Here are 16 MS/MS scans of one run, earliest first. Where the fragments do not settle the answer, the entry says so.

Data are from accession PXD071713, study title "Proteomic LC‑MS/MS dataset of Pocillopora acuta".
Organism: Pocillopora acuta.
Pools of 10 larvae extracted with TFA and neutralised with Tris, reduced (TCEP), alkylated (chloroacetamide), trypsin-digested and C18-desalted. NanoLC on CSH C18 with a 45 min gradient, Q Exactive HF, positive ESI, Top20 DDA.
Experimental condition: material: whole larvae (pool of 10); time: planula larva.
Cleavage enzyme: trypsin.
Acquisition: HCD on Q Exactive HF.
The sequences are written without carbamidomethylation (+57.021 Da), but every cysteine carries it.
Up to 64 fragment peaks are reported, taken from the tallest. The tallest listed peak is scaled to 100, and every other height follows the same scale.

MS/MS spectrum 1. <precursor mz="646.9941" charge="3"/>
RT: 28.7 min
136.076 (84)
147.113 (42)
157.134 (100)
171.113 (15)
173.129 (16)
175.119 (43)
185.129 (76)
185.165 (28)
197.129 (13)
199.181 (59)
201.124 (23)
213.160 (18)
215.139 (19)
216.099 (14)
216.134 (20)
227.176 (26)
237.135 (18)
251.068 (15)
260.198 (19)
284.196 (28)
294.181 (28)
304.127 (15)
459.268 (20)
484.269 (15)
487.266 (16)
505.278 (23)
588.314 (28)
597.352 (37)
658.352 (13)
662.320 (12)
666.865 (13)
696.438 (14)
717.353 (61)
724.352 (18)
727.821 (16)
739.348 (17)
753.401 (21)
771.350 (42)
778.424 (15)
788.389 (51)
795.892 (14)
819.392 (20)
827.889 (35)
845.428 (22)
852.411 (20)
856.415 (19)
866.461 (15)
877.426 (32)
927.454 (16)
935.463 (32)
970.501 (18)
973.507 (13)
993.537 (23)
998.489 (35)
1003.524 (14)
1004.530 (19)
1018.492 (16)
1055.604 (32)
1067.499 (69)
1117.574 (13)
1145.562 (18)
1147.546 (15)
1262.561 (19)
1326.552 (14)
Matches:
  ALVLSKDEM[Oxidation]FAEENGLR picked at isotope +1 (99%)
Mods: oxidation on M9
Share of listed intensity explained: 43%
Observed mass: 1937.960 Da (M+1 peak)
What each peak is:
175.12 y1 +R
459.27 y4 +NGL
588.31 y5 +E
717.35 y6 +E
788.39 y7 +A
935.46 y8 +F
1326.55 y11 +DEM[Oxidation]
727.82 y12^2 +K
771.35 y13^2 +S
827.89 y14^2 +L
877.43 y15^2 +V
185.13 b2 +AL
284.20 b3 +V
1003.52 b9
1018.49 y9-64
1147.55 y10-64
1262.56 y11-64
739.35 y13-64^2
795.89 y14-64^2
819.39 y14-17^2
845.43 y15-64^2
157.13 a2
1004.53 b9 13C

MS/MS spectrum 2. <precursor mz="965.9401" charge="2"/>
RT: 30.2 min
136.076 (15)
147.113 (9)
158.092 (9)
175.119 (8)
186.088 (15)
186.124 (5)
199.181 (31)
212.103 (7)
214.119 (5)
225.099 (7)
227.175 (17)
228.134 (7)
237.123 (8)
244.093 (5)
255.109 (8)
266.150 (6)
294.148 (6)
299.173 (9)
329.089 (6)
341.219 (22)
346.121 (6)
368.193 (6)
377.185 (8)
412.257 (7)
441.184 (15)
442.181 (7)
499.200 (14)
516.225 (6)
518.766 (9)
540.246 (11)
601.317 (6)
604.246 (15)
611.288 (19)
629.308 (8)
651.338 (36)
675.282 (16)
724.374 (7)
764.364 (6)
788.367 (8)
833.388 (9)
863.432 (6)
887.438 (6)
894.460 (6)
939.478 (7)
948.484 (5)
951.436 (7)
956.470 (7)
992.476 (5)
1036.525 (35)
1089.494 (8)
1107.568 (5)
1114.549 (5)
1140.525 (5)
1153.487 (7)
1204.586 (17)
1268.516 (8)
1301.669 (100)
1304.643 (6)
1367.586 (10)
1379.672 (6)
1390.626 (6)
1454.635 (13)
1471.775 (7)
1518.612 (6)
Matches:
  TYPNSCTLEVEACISGK picked at isotope +2 (50%)
  TYPN[Deamidated]SCTLEVEACISGK picked at isotope +1 (20%)
Observed mass: 1929.866 Da (M+2 peak)
What each peak is under the best match:
147.11 y1 +K
764.36 y7
863.43 y8 +V
992.48 y9 +E
186.12 y2-18
237.12 a2
136.08 imm(Y)

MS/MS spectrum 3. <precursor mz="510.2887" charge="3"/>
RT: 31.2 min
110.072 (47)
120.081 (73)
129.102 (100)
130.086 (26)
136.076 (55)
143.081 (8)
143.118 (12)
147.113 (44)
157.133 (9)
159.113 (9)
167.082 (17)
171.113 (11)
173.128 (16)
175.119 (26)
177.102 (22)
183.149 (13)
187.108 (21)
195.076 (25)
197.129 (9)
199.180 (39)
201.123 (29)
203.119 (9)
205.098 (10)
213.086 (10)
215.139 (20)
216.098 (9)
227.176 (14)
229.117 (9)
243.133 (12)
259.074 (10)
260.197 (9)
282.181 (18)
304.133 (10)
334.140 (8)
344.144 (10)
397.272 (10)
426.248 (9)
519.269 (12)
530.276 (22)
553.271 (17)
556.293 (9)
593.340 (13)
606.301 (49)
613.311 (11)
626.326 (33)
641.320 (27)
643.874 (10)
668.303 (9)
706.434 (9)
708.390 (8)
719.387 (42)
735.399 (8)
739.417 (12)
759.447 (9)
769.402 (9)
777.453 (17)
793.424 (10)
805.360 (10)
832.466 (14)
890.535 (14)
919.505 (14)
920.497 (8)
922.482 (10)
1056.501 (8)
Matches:
  IIEIHEEYAALVK picked at isotope +1 (70%)
Observed mass: 1527.844 Da (M+1 peak)
What each peak is:
147.11 y1 +K
922.48 y8
530.28 y9^2 +H
227.18 b2 +II
735.40 b6
129.10 y1-18
130.09 y1-17
199.18 a2
110.07 imm(H)
136.08 imm(Y)

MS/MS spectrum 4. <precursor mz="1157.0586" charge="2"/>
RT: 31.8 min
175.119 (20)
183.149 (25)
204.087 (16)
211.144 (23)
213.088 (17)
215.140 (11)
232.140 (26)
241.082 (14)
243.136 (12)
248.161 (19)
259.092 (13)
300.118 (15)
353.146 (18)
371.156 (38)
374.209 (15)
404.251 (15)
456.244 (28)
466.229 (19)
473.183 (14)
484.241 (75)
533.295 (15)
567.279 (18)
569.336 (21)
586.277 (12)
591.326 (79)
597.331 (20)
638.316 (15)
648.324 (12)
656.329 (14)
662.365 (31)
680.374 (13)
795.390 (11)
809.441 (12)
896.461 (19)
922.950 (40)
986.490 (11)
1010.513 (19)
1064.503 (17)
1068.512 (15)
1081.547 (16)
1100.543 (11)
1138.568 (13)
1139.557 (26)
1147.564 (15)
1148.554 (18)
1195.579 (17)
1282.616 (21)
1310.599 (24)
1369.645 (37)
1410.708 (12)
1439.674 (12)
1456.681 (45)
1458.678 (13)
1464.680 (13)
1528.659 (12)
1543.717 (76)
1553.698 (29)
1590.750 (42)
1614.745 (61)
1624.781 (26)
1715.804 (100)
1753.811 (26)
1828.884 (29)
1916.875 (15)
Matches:
  IPDSAITASSSSNANSFAPYVGR picked at isotope +1 (99%)
Mods: none
Share of listed intensity explained: 61%
Observed mass: 2312.103 Da (M+1 peak)
What each peak is:
175.12 y1 +R
232.14 y2 +G
591.33 y5 +PYV
662.37 y6 +A
809.44 y7 +F
896.46 y8 +S
1010.51 y9 +N
1081.55 y10 +A
1195.58 y11 +N
1282.62 y12 +S
1369.65 y13 +S
1456.68 y14 +S
1543.72 y15 +S
1614.75 y16 +A
1715.80 y17 +T
1828.88 y18 +I
211.14 b2 +IP
484.24 b5 +DSA
597.33 b6 +I
1064.50 y10-17
1439.67 y14-17
466.23 b5-18
680.37 b7-18
183.15 a2
456.24 a5
1147.56 precursor-18^2
213.09 int PD
215.14 int IT
300.12 int PDS
371.16 int PDSA

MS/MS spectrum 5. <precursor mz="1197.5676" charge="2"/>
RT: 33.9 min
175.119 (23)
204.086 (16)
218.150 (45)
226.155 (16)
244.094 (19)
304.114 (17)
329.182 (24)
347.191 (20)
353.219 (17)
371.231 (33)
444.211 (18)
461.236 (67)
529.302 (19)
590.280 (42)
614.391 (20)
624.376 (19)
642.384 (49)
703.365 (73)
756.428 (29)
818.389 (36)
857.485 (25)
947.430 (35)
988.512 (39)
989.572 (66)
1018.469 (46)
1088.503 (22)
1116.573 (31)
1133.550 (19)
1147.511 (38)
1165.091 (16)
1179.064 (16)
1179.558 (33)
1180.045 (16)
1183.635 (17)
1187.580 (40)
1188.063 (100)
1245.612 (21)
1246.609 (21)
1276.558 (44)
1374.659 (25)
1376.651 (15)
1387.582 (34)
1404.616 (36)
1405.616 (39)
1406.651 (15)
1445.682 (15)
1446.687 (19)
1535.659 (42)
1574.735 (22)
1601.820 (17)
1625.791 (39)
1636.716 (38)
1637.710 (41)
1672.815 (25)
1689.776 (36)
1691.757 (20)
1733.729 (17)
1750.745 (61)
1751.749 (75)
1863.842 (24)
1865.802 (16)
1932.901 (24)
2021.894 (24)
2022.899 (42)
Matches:
  KLEGTINTMQEEAEDLENEAK picked at isotope +2 (99%)
Mods: none
Share of listed intensity explained: 76%
Observed mass: 2393.121 Da (M+2 peak)
What each peak is:
218.15 y2 +AK
347.19 y3 +E
461.24 y4 +N
590.28 y5 +E
703.37 y6 +L
818.39 y7 +D
947.43 y8 +E
1018.47 y9 +A
1147.51 y10 +E
1276.56 y11 +E
1404.62 y12 +Q
1535.66 y13 +M
1636.72 y14 +T
1750.75 y15 +N
1863.84 y16 +I
2021.89 y18 +GT
371.23 b3 +KLE
529.30 b5 +GT
642.38 b6 +I
756.43 b7 +N
857.49 b8 +T
988.51 b9 +M
1116.57 b10 +Q
1245.61 b11 +E
1374.66 b12 +E
1445.68 b13 +A
1574.74 b14 +E
1689.78 b15 +D
329.18 y3-18
444.21 y4-17
1387.58 y12-17
1733.73 y15-17
353.22 b3-18
624.38 b6-18
614.39 a6
1188.06 precursor-17^2
244.09 int EN
1246.61 b11 13C
1405.62 y12 13C
1446.69 b13 13C
1637.71 y14 13C
1751.75 y15 13C
2022.90 y18 13C

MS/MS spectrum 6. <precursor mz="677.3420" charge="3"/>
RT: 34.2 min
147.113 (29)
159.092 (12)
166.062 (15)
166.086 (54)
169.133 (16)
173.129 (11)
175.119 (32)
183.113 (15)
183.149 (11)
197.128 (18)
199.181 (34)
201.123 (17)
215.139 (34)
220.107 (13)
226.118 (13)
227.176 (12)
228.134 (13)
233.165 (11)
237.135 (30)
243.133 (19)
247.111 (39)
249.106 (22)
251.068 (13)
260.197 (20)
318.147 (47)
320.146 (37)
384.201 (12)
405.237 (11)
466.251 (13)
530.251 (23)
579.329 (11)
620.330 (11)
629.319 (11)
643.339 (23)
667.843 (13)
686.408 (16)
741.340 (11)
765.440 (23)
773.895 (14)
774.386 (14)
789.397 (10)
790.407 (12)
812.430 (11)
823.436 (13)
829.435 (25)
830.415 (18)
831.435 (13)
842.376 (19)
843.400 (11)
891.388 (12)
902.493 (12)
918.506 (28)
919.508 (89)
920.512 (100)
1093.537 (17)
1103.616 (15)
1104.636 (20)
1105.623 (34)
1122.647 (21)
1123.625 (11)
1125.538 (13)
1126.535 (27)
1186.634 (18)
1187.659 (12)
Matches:
  VHFENNTPFLSVLHM[Oxidation]AR picked at isotope +2 (90%)
Mods: oxidation on M15
Share of listed intensity explained: 18%
Observed mass: 2029.004 Da (M+2 peak)
What each peak is:
175.12 y1 +R
530.25 y4 +HM[Oxidation]A
643.34 y5 +L
829.44 y7 +SV
1186.63 y10 +PFL
237.14 b2 +VH
384.20 b3 +F
741.34 b6 +ENN
842.38 b7 +T
466.25 y4-64
765.44 y7-64
1122.65 y10-64

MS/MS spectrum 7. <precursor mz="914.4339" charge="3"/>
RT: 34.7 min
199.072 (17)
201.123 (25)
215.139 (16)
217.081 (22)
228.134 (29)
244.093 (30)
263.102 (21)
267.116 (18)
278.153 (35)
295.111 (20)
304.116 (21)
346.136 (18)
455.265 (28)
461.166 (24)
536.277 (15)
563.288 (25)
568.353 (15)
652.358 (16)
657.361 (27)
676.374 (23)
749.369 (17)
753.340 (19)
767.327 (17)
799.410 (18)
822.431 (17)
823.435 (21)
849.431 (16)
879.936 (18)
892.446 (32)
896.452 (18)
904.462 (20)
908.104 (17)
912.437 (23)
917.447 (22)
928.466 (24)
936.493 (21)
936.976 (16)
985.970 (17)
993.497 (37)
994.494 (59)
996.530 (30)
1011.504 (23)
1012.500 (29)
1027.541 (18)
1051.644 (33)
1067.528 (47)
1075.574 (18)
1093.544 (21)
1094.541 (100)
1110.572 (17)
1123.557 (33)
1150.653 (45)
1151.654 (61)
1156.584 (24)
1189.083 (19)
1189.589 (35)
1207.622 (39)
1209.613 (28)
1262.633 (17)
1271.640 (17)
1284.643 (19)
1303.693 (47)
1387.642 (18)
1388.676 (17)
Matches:
  ESFDQFDLDKNGHITTSEIGEVMK picked at isotope +1 (99%)
Mods: none
Share of listed intensity explained: 39%
Observed mass: 2740.280 Da (M+1 peak)
What each peak is:
278.15 y2 +MK
563.29 y5 +GEV
676.37 y6 +I
892.45 y8 +SE
993.50 y9 +T
1094.54 y10 +T
1207.62 y11 +I
822.43 y15^2
879.94 y16^2 +D
936.49 y17^2 +L
1067.53 y19^2 +FD
1189.08 y21^2 +DQ
217.08 b2 +ES
767.33 b13^2
749.37 y14-18^2
199.07 b2-18
346.14 b3-18
461.17 b4-18
908.10 precursor-18^3
994.49 y9 13C
1189.59 y21^2 13C

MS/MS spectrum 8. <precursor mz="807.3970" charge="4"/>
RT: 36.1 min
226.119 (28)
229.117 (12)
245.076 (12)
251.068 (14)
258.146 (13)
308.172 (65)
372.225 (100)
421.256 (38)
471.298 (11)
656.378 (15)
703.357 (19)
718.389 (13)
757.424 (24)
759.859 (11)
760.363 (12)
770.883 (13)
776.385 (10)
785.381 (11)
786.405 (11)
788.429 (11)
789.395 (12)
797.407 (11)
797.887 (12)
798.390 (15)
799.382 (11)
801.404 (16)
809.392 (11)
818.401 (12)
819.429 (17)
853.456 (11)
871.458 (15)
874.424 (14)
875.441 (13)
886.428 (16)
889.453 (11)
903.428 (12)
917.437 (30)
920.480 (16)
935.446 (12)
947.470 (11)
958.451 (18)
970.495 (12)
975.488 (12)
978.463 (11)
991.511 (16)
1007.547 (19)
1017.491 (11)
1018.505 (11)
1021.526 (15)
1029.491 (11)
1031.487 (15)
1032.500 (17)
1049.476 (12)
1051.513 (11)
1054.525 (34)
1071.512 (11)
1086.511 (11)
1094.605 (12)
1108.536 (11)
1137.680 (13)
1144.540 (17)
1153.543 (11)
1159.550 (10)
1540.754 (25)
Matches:
  GHLLPAETYSFTDDHLASTFTYTNAVPQK picked at isotope +2 (90%)
Mods: none
Share of listed intensity explained: 34%
Observed mass: 3225.559 Da (M+2 peak)
What each peak is:
372.23 y3 +PQK
471.30 y4 +V
656.38 y6 +NA
757.42 y7 +T
920.48 y8 +Y
1021.53 y9 +T
935.45 y25^3
308.17 b3 +GHL
421.26 b4 +L
718.39 b7 +PAE
819.43 b8 +T
978.46 b18^2
258.15 y2-17
1051.51 b10-18

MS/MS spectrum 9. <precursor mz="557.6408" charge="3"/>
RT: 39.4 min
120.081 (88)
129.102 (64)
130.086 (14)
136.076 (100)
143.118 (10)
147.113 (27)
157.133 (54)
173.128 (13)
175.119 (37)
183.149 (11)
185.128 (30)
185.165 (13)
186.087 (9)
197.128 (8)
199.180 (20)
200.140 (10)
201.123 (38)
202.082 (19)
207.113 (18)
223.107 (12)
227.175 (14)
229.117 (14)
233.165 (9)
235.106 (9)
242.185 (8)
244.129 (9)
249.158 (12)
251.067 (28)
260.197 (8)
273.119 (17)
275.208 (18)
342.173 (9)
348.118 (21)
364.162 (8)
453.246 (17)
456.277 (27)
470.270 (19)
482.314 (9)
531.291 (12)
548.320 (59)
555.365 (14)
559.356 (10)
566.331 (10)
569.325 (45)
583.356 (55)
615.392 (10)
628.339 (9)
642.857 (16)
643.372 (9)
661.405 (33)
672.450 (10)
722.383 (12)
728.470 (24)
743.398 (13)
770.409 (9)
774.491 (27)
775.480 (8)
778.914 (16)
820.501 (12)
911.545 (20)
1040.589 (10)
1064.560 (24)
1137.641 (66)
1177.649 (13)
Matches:
  LANSFPEHLLPYLR picked at isotope +1 (99%)
Mods: none
Share of listed intensity explained: 55%
Observed mass: 1669.901 Da (M+1 peak)
What each peak is:
175.12 y1 +R
548.32 y4 +PYL
661.41 y5 +L
774.49 y6 +L
911.55 y7 +H
456.28 y7^2
1040.59 y8 +E
1137.64 y9 +P
569.33 y9^2
642.86 y10^2 +F
743.40 y12^2 +NS
778.91 y13^2 +A
185.13 b2 +LA
531.29 y4-17
157.13 a2
186.09 int AN
199.18 int LL-28
202.08 int NS
207.11 int SF-28
227.18 int LL
235.11 int SF
273.12 int ANS
364.16 int PEH
120.08 imm(F)
136.08 imm(Y)

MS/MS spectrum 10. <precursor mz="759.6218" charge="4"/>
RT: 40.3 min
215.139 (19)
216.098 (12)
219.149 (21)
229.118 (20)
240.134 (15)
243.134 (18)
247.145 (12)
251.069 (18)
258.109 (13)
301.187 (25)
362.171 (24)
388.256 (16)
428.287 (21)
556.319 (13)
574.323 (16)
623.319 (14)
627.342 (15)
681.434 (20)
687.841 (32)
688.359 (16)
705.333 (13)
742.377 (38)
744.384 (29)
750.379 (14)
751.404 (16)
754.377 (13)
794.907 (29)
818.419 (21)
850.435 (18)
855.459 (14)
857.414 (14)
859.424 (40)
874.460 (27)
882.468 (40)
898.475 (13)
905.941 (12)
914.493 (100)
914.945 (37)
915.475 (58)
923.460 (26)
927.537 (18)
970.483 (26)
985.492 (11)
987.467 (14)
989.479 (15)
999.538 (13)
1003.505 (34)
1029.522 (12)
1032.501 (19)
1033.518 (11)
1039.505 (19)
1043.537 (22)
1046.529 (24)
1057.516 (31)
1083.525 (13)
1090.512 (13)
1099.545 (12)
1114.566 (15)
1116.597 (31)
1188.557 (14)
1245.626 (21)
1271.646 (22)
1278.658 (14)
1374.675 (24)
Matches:
  LKNAEADLDSMQETIEELEDGKADLQK picked at isotope +2 (99%)
Mods: none
Share of listed intensity explained: 47%
Observed mass: 3034.458 Da (M+2 peak)
What each peak is:
388.26 y3 +LQK
574.32 y5 +AD
874.46 y8 +DGK
1003.51 y9 +E
1116.60 y10 +L
1245.63 y11 +E
623.32 y11^2
1374.68 y12 +E
687.84 y12^2
744.38 y13^2 +I
794.91 y14^2 +T
859.42 y15^2 +E
923.46 y16^2 +Q
1032.50 y18^2 +SM
627.34 b6
742.38 b7 +D
855.46 b8 +L
970.48 b9 +D
1057.52 b10 +S
1188.56 b11 +M
985.49 y9-18
914.95 y16-17^2
1039.51 b10-18
1029.52 a10
215.14 int TI
229.12 int DL
243.13 int IE
258.11 int QE

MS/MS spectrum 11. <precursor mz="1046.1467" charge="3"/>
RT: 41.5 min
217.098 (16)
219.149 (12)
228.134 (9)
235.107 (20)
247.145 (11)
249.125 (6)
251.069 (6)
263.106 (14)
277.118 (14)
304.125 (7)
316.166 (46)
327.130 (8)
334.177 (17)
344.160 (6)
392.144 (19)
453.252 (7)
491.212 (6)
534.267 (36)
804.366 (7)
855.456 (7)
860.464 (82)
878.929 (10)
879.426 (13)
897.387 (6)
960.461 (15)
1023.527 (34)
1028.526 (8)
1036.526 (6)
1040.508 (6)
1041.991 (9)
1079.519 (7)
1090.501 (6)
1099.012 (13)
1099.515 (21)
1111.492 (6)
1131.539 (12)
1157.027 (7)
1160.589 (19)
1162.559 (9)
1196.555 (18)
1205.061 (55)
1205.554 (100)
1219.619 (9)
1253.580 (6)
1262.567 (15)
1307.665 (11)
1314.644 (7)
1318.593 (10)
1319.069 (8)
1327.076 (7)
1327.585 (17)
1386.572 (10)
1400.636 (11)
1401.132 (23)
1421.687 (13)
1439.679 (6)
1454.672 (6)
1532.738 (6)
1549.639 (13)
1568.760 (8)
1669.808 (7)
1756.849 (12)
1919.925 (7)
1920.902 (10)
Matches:
  FSVFEDPDNYYSTFNFHYPTKPFDR picked at isotope +3 (98%)
Mods: none
Share of listed intensity explained: 80%
Observed mass: 3135.418 Da (M+3 peak)
What each peak is:
534.27 y4
860.46 y7 +PTK
1023.53 y8 +Y
1160.59 y9 +H
1307.67 y10 +F
1421.69 y11 +N
1568.76 y12 +F
1669.81 y13 +T
1756.85 y14 +S
878.93 y14^2
1919.93 y15 +Y
960.46 y15^2
1041.99 y16^2 +Y
1099.01 y17^2 +N
1205.06 y19^2 +PD
1262.57 y20^2 +D
1327.08 y21^2 +E
1400.64 y22^2 +F
235.11 b2 +FS
334.18 b3 +V
1090.50 y17-17^2
1196.56 y19-17^2
1318.59 y21-17^2
217.10 b2-18
316.17 b3-18
804.37 b7-18
219.15 int VF-28
247.15 int VF
249.13 int TF
263.11 int FD
277.12 int FE
327.13 int PDN
392.14 int FED
491.21 int VFED
879.43 y14^2 13C
1099.52 y17^2 13C
1205.55 y19^2 13C
1327.59 y21^2 13C
1401.13 y22^2 13C

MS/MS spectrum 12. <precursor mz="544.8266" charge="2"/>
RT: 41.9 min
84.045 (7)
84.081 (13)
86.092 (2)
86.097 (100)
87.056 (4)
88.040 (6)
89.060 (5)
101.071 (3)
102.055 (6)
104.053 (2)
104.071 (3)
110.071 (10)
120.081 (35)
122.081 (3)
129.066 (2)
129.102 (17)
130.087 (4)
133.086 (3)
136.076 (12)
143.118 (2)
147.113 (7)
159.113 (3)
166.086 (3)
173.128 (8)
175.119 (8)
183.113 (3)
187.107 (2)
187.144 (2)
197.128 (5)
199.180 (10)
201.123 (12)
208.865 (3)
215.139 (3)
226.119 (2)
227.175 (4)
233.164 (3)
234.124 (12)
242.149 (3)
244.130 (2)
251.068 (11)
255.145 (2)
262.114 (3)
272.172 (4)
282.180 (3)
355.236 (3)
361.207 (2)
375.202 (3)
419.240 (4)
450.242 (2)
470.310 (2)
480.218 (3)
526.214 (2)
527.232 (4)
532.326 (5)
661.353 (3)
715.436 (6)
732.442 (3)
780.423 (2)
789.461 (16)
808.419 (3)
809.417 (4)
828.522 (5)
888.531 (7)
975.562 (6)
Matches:
  LSVGSLLFPR (99%)
Mods: none
Mass error: -0.3 ppm
Share of listed intensity explained: 54%
Observed mass: 1087.639 Da
What each peak is:
175.12 y1 +R
272.17 y2 +P
419.24 y3 +F
532.33 y4 +L
732.44 y6 +SL
789.46 y7 +G
888.53 y8 +V
975.56 y9 +S
201.12 b2 +LS
255.15 y2-17
183.11 b2-18
282.18 b3-18
173.13 a2
159.11 int SV-28
187.11 int SV
199.18 int LL-28
226.12 int SVG-18
227.18 int LL
244.13 int SVG
86.10 imm(L/I)
120.08 imm(F)

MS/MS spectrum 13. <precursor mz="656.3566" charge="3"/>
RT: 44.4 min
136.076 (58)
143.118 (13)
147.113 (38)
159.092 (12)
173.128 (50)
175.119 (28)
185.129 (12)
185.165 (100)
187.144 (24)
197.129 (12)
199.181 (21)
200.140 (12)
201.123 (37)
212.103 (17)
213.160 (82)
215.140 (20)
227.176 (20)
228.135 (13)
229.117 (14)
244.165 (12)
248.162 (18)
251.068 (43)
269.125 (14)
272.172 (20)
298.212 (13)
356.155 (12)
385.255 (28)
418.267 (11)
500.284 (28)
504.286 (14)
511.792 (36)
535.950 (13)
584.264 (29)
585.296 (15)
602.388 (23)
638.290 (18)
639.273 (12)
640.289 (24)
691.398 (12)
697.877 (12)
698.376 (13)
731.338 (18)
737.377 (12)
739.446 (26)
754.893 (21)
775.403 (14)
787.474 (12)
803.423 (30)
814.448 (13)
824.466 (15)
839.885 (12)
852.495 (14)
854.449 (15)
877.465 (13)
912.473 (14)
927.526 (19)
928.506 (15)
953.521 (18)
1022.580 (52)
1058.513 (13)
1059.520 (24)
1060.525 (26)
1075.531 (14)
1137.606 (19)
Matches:
  IVFPNGSIDPWHALGITK picked at isotope +2 (90%)
  IVFPN[Deamidated]GSIDPWHALGITK picked at isotope +1 (5%)
Mods: none
Share of listed intensity explained: 42%
Observed mass: 1966.048 Da (M+2 peak)
What each peak is under the best match:
147.11 y1 +K
248.16 y2 +T
418.27 y4 +GI
602.39 y6 +AL
739.45 y7 +H
1022.58 y9 +PW
511.79 y9^2
1137.61 y10 +D
697.88 y13^2 +GSI
754.89 y14^2 +N
803.42 y15^2 +P
535.95 y15^3
213.16 b2 +IV
201.12 y4-17^2
185.17 a2
269.13 int PNG
356.16 int PNGS
584.26 int PNGSID
159.09 imm(W)
698.38 y13^2 13C

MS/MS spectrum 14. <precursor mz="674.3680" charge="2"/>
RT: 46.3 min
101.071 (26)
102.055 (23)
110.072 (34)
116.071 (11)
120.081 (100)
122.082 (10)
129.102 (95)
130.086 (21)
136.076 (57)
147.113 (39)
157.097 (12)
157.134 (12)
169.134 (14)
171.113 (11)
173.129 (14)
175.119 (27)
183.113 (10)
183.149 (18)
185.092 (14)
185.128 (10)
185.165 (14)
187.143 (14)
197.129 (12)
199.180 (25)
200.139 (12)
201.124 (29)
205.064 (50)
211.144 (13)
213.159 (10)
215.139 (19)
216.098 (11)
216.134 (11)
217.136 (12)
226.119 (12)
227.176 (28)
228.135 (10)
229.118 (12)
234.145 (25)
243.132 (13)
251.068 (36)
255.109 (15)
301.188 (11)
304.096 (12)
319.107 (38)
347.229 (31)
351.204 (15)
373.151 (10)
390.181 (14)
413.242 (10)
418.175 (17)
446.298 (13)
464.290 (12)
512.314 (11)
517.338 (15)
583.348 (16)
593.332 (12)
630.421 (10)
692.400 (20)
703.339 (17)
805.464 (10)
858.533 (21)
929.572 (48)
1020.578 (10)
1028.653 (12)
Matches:
  M[Oxidation]GNVADLLAVLSK picked at isotope +1 (99%)
Mods: oxidation on M1
Share of listed intensity explained: 36%
Observed mass: 1346.721 Da (M+1 peak)
What each peak is:
147.11 y1 +K
234.15 y2 +S
347.23 y3 +L
446.30 y4 +V
517.34 y5 +A
630.42 y6 +L
858.53 y8 +DL
929.57 y9 +A
205.06 b2 +M[Oxidation]G
319.11 b3 +N
418.18 b4 +V
129.10 y1-18
130.09 y1-17
216.13 y2-18
255.11 b3-64
390.18 a4
413.24 int ADLL

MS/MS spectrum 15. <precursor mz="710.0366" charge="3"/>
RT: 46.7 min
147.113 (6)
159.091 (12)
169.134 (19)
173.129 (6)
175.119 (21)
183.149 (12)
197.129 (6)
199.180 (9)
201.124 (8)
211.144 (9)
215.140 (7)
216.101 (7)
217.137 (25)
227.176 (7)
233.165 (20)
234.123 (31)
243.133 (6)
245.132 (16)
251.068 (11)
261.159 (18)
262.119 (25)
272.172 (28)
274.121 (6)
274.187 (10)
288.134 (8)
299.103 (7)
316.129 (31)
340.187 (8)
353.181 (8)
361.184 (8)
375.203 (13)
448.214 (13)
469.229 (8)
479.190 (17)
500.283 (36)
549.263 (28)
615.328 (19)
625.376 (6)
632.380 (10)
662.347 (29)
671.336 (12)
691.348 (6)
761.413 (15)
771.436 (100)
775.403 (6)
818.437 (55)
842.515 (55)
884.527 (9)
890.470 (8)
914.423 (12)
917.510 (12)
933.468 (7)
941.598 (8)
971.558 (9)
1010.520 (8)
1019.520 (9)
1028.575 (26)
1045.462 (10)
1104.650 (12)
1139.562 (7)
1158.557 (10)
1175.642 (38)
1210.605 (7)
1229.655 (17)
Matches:
  ILNNSEPLEEAVGVLTSADR picked at isotope +1 (99%)
Mods: none
Share of listed intensity explained: 24%
Observed mass: 2127.088 Da (M+1 peak)
What each peak is:
175.12 y1 +R
361.18 y3 +AD
448.21 y4 +S
549.26 y5 +T
662.35 y6 +L
761.41 y7 +V
818.44 y8 +G
917.51 y9 +V
227.18 b2 +IL
671.34 b6
1010.52 b9 +PLE
1139.56 b10 +E
1210.61 b11 +A
199.18 a2
340.19 int EPL
469.23 int EPLE

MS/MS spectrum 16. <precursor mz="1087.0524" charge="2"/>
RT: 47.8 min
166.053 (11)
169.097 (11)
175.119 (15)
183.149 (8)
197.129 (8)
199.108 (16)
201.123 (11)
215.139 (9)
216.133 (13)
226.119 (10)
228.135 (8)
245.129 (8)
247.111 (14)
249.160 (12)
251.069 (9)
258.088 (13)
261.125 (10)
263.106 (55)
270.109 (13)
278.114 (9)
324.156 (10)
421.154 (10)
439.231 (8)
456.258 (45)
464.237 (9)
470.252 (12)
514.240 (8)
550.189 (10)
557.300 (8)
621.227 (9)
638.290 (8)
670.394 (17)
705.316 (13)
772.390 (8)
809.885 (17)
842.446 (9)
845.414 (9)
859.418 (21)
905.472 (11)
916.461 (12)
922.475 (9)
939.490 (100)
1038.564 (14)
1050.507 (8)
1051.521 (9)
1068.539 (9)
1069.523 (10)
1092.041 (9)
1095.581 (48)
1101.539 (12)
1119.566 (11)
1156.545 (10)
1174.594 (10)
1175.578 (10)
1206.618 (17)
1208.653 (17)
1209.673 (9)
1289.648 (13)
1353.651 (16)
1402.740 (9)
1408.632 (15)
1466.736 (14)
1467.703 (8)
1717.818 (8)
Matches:
  LYTSQ[Deamidated]LLM[Oxidation]STLQEALTTDK (40%)
  LYTSQLLM[Oxidation]STLQEALTTDK picked at isotope +1 (30%)
Observed mass: 2172.090 Da
What each peak is under the best match:
464.24 y4
1206.62 y11
1353.65 y12 +M[Oxidation]
1466.74 y13 +L
1289.65 y12-64
1402.74 y13-64
249.16 a2